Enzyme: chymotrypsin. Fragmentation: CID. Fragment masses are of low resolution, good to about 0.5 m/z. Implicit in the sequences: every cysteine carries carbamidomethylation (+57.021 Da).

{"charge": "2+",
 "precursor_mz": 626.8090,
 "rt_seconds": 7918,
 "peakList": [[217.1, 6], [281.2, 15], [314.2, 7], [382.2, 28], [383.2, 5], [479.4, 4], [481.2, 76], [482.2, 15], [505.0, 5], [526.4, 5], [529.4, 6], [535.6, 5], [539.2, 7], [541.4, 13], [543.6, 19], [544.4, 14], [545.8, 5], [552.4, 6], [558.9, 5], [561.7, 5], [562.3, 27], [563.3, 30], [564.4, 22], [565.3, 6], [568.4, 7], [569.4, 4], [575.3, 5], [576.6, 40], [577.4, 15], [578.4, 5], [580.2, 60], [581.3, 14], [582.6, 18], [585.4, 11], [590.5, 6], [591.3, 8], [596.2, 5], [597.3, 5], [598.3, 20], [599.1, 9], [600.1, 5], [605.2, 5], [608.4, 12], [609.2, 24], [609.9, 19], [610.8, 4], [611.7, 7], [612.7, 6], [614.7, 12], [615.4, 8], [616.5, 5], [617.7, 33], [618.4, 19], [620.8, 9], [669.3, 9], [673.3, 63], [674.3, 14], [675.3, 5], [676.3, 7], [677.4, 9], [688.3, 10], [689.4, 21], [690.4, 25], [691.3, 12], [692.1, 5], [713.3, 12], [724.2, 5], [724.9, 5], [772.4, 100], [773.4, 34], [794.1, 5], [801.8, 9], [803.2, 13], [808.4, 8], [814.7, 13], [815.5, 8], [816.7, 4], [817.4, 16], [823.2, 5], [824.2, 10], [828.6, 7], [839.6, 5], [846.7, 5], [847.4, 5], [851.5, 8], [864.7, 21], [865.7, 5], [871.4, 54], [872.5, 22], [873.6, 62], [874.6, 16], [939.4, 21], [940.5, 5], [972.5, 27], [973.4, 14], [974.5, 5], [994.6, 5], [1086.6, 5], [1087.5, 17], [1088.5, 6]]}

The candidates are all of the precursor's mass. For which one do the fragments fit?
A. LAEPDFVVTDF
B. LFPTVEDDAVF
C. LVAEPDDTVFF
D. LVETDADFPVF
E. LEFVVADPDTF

Candidate A. b and y ions with a match: 12 for A, 2 for B, 2 for C, 1 for D and 4 for E.

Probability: 99%
Explained peaks: {"y2": 281.2, "b3": 314.2, "y3": 382.2, "y4": 481.2, "y4 M+1": 482.2, "y5": 580.2, "y5 M+1": 581.3, "precursor-18(2+)": 617.7, "b6": 673.3, "b6 M+1": 674.3, "b7": 772.4, "b7 M+1": 773.4, "b8": 871.4, "b8 M+1": 872.5, "y8": 939.4, "y8 M+1": 940.5, "b9": 972.5, "b9 M+1": 973.4, "b10": 1087.5, "b10 M+1": 1088.5}